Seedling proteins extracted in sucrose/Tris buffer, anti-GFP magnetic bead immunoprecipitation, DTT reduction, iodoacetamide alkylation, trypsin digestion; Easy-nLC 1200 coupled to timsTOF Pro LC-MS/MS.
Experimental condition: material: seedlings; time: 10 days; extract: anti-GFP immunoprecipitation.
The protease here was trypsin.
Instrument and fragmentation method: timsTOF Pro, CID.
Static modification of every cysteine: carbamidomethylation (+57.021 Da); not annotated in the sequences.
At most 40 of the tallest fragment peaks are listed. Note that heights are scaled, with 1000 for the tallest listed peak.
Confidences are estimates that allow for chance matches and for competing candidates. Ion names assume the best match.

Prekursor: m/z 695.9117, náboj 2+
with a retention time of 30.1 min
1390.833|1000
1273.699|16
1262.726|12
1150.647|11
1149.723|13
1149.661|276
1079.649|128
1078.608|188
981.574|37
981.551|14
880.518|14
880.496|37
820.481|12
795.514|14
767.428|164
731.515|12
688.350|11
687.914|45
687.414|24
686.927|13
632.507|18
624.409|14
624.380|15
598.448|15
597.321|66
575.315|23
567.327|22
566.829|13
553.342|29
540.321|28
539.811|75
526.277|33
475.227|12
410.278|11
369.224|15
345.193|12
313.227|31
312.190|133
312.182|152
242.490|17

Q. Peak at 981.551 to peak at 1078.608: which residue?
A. The step is 97.057; proline (P) has residue mass 97.053 and matches it.

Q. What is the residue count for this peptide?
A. Length: 13 residues.

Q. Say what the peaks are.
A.
- 312.182: y(2) +HR
- 526.277: y(4) +VD
- 597.321: y(5) +A
- 767.428: y(7) +GI
- 880.496: y(8) +I
- 981.551: y(9) +T
- 1078.608: y(10) +P
- 539.811: y(10) 2+
- 1149.661: y(11) +A
- 575.315: y(11) 2+
- 1262.726: y(12) +L
- 313.227: b(3) +KLA
- 410.278: b(4) +P
- 624.409: b(6) +TI
- 1079.649: b(11)
- 540.321: b(11) 2+
- 687.414: precursor-NH3 2+
- 1390.833: precursor

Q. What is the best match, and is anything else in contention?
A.
1) KLAPTIGIAVDHR [99%]

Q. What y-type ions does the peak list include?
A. y2, y4, y5, y7, y8, y9, y10, y11 and y12.